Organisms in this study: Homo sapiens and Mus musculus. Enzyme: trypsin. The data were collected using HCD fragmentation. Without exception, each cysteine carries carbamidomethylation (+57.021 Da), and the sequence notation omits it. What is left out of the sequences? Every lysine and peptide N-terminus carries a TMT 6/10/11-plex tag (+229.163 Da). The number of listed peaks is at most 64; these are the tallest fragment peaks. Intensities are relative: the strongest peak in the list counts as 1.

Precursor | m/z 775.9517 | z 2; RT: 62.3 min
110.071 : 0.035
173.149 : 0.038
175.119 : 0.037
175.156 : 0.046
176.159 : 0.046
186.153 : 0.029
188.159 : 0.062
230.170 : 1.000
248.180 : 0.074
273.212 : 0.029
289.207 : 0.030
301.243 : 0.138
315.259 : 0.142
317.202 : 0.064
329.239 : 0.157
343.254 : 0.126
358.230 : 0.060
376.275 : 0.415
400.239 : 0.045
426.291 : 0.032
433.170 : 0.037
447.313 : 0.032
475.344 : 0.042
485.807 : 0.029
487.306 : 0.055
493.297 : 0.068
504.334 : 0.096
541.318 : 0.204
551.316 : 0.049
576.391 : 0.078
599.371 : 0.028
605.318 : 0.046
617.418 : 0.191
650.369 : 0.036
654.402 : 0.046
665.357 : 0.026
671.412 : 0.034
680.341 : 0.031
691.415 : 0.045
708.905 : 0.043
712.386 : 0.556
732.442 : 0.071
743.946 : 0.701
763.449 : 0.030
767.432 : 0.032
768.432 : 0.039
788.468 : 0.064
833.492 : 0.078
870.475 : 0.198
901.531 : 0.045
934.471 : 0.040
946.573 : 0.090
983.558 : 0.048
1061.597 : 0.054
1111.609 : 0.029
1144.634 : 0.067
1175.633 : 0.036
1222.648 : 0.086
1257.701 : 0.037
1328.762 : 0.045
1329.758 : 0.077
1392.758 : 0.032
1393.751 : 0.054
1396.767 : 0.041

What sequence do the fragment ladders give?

Given a precursor m/z of 775.9517 and a charge of 2+, the neutral mass equals 1549.889 Da.

y ions, from the C-terminus, starting at water plus a proton (19.018):
y1 376.275: +357.257 = K(+229.16)
y2 504.334: +128.059 = Q
y3 617.418: +113.084 = L/I
y4 732.442: +115.024 = D
y5 833.492: +101.050 = T
y6 946.573: +113.081 = L/I
y7 1061.597: +115.024 = D
Step from the final y ion to the whole peptide (MH+): 489.30 = perhaps F + L/I, or L/I + M(+15.99), after taking off the terminal +229.16 (order unknown)

b series from the N-terminal end, starting value H+ (1.007):
b1 343.254: +342.247 = L/I with the terminal +229.16
b3 605.318: +262.064 = perhaps D + M(+15.99), or M + M (order unknown)
b? 934.471: +329.153 = an unresolved gap
b? 1175.633: +241.162 = perhaps L/I + Q (order unknown)
Remainder from the last b ion to MH+ minus water: 357.25 = K(+229.16)

b 343.254 plus y 1061.597 differs from the neutral mass plus two protons by 147.05 = M(+15.99)

It matches LM(+15.99)DITDIQK, which is 1549.879 Da by calculation. Note that the steps do not separate L from I.

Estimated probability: 90%
Peak annotations: tag ion = 230.170, a1 = 315.259, b1 = 343.254, y1 = 376.275, b2-CH4SO = 426.291, y2-NH3 = 487.306, y2 = 504.334, b3-CH4SO = 541.318, b3 = 605.318, y3 = 617.418, b4-CH4SO = 654.402, y4 = 732.442, precursor-CH4SO 2+ = 743.946, precursor-NH3 2+ = 767.432, y5 = 833.492, b6-CH4SO = 870.475, b6 = 934.471, y6 = 946.573, b7-CH4SO = 983.558, y7 = 1061.597, y8-CH4SO = 1144.634, b8 = 1175.633